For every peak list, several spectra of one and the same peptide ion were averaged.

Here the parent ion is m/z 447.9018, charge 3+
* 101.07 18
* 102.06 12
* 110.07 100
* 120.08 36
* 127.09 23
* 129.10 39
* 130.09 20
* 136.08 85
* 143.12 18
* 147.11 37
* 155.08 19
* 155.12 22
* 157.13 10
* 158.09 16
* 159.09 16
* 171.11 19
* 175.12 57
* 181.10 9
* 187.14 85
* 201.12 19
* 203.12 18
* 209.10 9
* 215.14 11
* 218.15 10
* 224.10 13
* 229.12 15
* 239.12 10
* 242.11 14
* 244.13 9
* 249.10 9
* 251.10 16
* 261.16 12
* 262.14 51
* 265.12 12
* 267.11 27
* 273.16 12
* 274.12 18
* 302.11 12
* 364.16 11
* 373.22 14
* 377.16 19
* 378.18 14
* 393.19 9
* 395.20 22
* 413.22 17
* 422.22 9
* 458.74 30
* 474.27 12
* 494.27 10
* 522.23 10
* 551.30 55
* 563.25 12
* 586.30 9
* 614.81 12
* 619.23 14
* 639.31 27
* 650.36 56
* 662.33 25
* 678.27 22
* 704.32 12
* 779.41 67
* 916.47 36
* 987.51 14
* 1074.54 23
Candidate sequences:
1. IGPSAHEVGVGYR [99%]
Modifications: none; Formula: C59H92N18O18; Monoisotopic mass: 1340.6837 Da; Intensity explained: 55%; Bonds covered: 11 of 12; Protein match: Fe(3+) dicitrate transport protein FecA (fecA, P13036); Residues: 430-442; Species: Escherichia coli
Fragment assignments: 175.12 y1, 395.20 y3, 494.27 y4, 551.30 y5, 650.36 y6, 779.41 y7, 916.47 y8, 458.74 y8(2+), 987.51 y9, 1074.54 y10, 586.30 y11(2+), 614.81 y12(2+), 171.11 b2, 158.09 y1-NH3, 378.18 y3-NH3, 143.12 a2, 127.09 int. GP-CO, 155.08 int. GP, 201.12 int. EV-CO, 209.10 int. AH, 224.10 int. GPS-H2O, 229.12 int. EV, 239.12 int. HE-CO, 242.11 int. GPS, 249.10 int. HE-H2O, 267.11 int. HE, 393.19 int. PSAH, 522.23 int. PSAHE, 102.06 E immonium, 110.07 H immonium, 136.08 Y immonium

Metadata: The sample was obtained from Escherichia coli. Acquired with HCD fragmentation.